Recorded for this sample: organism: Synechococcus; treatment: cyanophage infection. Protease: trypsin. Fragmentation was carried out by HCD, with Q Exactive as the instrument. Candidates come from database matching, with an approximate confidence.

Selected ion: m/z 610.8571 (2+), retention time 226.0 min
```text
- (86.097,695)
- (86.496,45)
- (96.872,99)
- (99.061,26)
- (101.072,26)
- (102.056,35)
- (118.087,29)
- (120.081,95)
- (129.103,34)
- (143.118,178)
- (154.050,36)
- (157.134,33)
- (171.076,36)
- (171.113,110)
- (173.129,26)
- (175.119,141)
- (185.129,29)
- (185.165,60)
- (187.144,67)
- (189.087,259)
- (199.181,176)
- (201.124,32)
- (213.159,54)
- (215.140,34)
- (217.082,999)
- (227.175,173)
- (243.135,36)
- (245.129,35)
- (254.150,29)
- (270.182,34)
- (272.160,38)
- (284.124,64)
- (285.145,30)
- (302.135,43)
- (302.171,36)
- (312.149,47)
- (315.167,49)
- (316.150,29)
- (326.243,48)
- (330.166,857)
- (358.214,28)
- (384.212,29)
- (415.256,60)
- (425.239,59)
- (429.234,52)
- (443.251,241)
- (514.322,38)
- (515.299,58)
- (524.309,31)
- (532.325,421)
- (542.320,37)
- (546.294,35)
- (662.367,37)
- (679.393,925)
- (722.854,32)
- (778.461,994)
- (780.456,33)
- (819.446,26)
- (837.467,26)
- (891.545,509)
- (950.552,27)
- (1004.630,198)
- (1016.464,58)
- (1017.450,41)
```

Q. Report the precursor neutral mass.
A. 1219.700 Da, where the mass equals 2 times (m/z − 1.00728).

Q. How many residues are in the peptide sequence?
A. 10 residues long.

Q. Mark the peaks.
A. y1 +R = 175.119, y4 +PLF = 532.325, y5 +F = 679.393, y6 +V = 778.461, y7 +L = 891.545, y8 +L = 1004.630, b2 +SE = 217.082, b3 +L = 330.166, b4 +L = 443.251, b5 +V = 542.320, y4-NH3 = 515.299, y5-NH3 = 662.367, b4-H2O = 425.239, b5-H2O = 524.309, a2 = 189.087, a3 = 302.171, a4 = 415.256, a5 = 514.322, internal LV-CO = 185.165, internal LL-CO = 199.181, internal LV = 213.159, internal EL-CO = 215.140, internal LL = 227.175, internal EL = 243.135, internal FP = 245.129, internal LLV = 326.243, internal FPL = 358.214, immonium L/I = 86.097, immonium E = 102.056, immonium F = 120.081

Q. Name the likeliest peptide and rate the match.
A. SELLVFPLFR
Conf.: very strong, 99%
Other candidates: none found

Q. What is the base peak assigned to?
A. mz=217.082; ion=b2; description=the first 2 residues (SE), charge 1+

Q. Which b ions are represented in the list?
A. b2, b3, b4 and b5.